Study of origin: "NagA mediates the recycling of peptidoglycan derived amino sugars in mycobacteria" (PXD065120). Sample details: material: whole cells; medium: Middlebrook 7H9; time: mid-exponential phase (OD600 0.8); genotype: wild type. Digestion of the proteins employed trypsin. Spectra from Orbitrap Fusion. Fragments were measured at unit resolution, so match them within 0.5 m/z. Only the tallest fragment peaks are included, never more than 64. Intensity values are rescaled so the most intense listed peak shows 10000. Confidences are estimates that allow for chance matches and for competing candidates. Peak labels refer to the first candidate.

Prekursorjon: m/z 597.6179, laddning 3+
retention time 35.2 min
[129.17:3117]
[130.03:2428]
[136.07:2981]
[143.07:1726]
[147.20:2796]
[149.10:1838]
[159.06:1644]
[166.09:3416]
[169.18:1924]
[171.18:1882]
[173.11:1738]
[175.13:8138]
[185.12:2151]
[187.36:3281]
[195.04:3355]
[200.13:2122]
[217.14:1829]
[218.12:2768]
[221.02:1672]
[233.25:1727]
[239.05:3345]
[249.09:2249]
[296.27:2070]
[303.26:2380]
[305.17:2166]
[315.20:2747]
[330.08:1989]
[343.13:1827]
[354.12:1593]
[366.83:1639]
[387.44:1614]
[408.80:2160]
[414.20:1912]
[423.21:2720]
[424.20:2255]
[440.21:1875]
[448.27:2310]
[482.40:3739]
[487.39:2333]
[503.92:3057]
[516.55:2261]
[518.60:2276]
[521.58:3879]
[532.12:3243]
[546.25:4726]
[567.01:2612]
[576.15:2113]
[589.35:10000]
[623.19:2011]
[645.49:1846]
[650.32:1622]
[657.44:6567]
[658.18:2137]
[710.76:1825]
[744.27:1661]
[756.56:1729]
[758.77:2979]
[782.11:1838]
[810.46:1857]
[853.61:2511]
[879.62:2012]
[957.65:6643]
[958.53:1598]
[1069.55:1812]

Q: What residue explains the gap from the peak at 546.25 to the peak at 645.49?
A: Difference 99.24, in line with valine (V) (residue mass 99.07).

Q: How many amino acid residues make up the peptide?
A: Length: 15 residues.

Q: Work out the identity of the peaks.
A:
- y(1), 175.13
- y(4), 546.25
- y(5), 645.49
- b(11)^2, 623.19
- b(2)-18, 171.18
- Imm-W, 159.06

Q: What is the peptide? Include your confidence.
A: TSTDHAPWHIVPC(cam)NR
Match confidence: almost certain, 98%

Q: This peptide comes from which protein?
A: Polyphosphate kinase-2-related domain-containing protein (MSMEI_0893, I7FEU6), residues 245 to 259; number of other genes with the same peptide: 1.